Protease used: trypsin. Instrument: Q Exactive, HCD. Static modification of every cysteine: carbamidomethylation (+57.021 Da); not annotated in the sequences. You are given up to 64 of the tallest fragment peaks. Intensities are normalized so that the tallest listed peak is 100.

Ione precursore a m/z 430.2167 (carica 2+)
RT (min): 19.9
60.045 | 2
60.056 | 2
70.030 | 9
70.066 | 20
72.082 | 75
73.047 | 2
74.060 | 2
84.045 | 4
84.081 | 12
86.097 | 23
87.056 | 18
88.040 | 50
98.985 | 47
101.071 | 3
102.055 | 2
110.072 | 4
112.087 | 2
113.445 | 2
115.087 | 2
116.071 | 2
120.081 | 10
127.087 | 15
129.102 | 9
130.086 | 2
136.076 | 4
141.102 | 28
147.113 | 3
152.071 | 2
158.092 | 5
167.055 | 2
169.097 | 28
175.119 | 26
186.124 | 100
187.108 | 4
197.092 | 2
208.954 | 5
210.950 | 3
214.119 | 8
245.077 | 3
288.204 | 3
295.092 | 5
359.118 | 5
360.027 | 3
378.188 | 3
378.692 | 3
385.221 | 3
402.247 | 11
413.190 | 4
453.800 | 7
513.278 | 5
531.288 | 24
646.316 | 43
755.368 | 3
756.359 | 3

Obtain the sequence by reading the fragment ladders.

Precursor m/z 430.2167, charge 2+, neutral mass 858.419 Da.

y ladder (C-terminus first), start = water + proton (19.018):
y1 175.119: +156.101 = R
y2 288.204: +113.085 = L/I
y3 402.247: +114.043 = N
y4 531.288: +129.041 = E
y5 646.316: +115.028 = D
From: last y ion; to: whole peptide (MH+); difference: 213.11 = a gap that could be G + R, or N + V

These steps get as far as <gap 213.11>DENLR, leaving the gaps open. L is written for L/I.

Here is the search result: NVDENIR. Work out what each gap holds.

213.11 Da is NV, whose residues add up to 213.111.
Calculated mass 858.420 Da; observed 858.419 Da.

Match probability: 99%
Labelled peaks:
72.082 imm V
84.045 imm E-H2O
86.097 imm L/I
87.056 a1
88.040 imm D
102.055 imm E
112.087 imm R-NH3
158.092 y1-NH3
175.119 y1
186.124 a2
197.092 b2-NH3
214.119 b2
245.077 int DE
288.204 y2
359.118 int DEN
385.221 y3-NH3
402.247 y3
513.278 y4-H2O
531.288 y4
646.316 y5